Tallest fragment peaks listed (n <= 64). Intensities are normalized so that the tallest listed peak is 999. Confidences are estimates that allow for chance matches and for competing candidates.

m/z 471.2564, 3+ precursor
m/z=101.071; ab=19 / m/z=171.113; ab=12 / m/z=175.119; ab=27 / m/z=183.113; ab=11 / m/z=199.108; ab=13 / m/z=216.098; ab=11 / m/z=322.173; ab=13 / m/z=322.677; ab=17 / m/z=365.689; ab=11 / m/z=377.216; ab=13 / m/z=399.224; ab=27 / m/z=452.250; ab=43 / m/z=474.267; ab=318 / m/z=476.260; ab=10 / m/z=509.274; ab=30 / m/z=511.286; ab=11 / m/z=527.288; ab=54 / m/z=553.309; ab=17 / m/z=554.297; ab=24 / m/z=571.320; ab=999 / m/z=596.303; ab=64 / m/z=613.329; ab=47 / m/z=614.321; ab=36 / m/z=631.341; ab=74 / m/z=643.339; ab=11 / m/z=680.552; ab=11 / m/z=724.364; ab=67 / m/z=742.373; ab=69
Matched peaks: 175.119 is y1, 377.216 is y3, 474.267 is y4, 571.320 is y5, 199.108 is b2, 399.224 is b4, 527.288 is b6, 614.321 is b7, 742.373 is b8, 553.309 is y5-H2O, 554.297 is y5-NH3, 452.250 is b5-H2O, 509.274 is b6-H2O, 596.303 is b7-H2O, 724.364 is b8-H2O, 171.113 is a2, 216.098 is SQ internal, 101.071 is Q immonium
Likeliest peptide: TPLSAGSQVPPTTR [confident, 99%]
Molecular formula: C60H102N18O21; Mass error: +0.5 ppm; Cleavages seen: 9 of 13; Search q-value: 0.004; Protein match: Carbohydrate binding domain cbm49 protein (ACA1_245650, L8GK98); Position in protein: 265-278; Taxon: Acanthamoeba castellanii; Observed mass: 1410.747 Da

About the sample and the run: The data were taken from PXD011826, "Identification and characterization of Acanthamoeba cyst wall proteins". Sample source (organism): Acanthamoeba castellanii str. Neff. Conditions of this sample: strain: Neff; material: purified mature cyst walls. The peptides result from digestion with trypsin.